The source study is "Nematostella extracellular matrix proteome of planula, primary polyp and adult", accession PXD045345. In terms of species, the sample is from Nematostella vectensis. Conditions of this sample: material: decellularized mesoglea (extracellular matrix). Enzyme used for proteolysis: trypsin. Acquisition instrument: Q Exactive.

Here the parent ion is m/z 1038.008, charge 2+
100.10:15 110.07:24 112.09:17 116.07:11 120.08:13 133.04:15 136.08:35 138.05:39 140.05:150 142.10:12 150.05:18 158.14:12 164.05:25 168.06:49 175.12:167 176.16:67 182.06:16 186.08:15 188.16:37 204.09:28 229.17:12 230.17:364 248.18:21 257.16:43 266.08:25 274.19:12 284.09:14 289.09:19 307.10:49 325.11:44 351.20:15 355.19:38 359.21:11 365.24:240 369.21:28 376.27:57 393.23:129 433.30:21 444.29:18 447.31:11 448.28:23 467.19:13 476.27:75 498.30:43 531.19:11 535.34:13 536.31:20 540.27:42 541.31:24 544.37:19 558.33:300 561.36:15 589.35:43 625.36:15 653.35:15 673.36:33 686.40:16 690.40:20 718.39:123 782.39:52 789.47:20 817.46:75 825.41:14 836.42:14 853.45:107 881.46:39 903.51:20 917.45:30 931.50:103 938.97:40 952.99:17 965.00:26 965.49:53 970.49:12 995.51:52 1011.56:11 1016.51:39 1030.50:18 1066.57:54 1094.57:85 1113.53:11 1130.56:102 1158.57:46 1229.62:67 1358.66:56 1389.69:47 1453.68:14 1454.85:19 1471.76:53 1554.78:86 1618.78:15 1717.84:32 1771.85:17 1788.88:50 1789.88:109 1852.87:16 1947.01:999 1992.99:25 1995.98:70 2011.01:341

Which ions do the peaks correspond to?
175.12 (y1) | 274.19 (y2) | 444.29 (y4) | 558.33 (y5) | 673.36 (y6) | 917.45 (y8) | 393.23 (b1) | 540.27 (b2) | 653.35 (b3) | 782.39 (b4) | 881.46 (b5) | 995.51 (b6) | 1158.57 (b7) | 257.16 (y2-NH3) | 541.31 (y5-NH3) | 853.45 (y8-CH4SO) | 1016.51 (y9-CH4SO) | 1130.56 (y10-CH4SO) | 1229.62 (y11-CH4SO) | 1358.66 (y12-CH4SO) | 1471.76 (y13-CH4SO) | 1618.78 (y14-CH4SO) | 476.27 (b2-CH4SO) | 589.35 (b3-CH4SO) | 718.39 (b4-CH4SO) | 817.46 (b5-CH4SO) | 931.50 (b6-CH4SO) | 1094.57 (b7-CH4SO) | 1453.68 (b10-CH4SO) | 365.24 (a1) | 625.36 (a3) | 531.19 (int. PM(+15.99)DNG) | 112.09 (imm(R-NH3)) | 136.08 (imm(Y)) | 230.17 (intact tag)

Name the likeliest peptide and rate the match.
* (+229.16)-YM(+15.99)LEVNYPM(+15.99)DNGIVR, confident, 99%